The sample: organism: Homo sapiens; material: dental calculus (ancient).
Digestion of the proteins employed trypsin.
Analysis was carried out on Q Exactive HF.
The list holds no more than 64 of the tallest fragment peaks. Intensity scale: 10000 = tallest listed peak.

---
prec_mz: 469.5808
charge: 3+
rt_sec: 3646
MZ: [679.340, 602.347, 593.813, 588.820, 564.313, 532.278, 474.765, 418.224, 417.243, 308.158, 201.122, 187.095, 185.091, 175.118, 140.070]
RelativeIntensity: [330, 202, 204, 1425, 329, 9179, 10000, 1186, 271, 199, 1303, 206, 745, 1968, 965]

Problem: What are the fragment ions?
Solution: 175.118 (y1) | 417.243 (y3) | 418.224 (y6^2) | 474.765 (y7^2) | 532.278 (y8^2) | 564.313 (y4) | 588.820 (y9^2) | 679.340 (y5)

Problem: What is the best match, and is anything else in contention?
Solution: ETIDIRDFIQ(+0.98)R - 0.98

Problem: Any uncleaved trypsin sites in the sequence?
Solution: The sequence shows 1: after R6.

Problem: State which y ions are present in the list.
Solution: y1, y3, y4, y5, y6, y7, y8 and y9.